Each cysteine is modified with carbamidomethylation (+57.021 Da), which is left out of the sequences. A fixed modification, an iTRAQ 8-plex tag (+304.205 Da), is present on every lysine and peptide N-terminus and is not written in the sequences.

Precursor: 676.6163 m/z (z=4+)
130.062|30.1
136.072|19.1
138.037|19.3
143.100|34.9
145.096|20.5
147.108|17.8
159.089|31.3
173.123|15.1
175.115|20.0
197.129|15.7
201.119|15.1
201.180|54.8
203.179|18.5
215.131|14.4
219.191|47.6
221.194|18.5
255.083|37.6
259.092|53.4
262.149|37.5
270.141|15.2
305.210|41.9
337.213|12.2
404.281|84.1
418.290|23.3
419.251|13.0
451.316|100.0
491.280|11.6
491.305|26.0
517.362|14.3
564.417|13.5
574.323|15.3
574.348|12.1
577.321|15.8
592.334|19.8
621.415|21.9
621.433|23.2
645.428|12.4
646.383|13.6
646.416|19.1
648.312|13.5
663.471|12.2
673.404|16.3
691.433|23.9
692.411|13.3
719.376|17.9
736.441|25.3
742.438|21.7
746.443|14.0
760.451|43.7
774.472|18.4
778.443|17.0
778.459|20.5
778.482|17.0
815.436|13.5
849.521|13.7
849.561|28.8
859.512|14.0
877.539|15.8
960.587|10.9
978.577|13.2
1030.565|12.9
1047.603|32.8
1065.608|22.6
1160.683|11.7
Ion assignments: 262.149 y2, 719.376 y7, 1030.565 y10, 592.334 b2, 815.436 y8-NH3, 574.323 b2-H2O, 673.404 b3-H2O, 159.089 immonium W
Sequence: WTVQQAAELSIAAPTIAASLDSR
Estimated probability: 0.60
Precursor neutral mass: 2702.436 Da

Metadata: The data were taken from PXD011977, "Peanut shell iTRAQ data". The material is from Arachis hypogaea. The sample: run type: fraction series; material: shell; extract: high-pH reversed-phase peptide fraction; itraq channels: mixed treatment conditions. Peptides were produced with trypsin as the protease. The mass spectrometer was TripleTOF 5600.